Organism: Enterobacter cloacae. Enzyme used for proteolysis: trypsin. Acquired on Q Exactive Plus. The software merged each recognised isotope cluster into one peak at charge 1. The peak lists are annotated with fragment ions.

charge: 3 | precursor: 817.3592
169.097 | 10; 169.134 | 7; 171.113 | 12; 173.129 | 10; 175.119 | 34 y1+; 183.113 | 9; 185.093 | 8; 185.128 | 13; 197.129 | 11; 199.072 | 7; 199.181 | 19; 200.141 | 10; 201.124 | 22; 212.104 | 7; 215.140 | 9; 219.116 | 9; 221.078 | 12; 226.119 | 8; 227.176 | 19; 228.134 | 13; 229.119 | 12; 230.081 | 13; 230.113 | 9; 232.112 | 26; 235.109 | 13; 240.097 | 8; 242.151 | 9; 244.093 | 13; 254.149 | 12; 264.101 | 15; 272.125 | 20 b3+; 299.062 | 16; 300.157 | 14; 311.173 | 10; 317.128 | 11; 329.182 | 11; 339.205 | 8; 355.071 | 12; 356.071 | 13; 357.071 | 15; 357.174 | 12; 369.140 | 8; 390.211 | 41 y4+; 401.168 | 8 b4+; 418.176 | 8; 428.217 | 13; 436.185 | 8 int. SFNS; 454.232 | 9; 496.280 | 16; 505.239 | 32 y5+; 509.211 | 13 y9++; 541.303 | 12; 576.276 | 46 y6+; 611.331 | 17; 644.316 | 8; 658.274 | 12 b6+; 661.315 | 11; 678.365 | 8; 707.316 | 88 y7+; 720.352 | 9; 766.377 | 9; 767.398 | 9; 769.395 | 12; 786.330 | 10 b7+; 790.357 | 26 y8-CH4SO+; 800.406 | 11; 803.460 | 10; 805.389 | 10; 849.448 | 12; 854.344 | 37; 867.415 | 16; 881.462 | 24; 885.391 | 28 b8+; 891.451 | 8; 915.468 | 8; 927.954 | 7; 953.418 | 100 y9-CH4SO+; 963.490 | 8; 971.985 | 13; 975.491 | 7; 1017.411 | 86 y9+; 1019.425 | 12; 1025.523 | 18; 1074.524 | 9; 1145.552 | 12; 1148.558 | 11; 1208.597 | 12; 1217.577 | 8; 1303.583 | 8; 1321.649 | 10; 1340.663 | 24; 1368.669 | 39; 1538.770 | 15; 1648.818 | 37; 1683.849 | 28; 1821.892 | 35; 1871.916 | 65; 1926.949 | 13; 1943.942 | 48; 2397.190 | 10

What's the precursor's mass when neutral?
Neutral mass = 3 × (m/z − 1.00728) = 2449.056 Da.

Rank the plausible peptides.
DGVEEQQVSFNSIYM[Oxidation]MADSGAR [0.99]

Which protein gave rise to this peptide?
DNA-directed RNA polymerase subunit beta' (rpoC, A0A7H8UAG5), residues 710 to 731.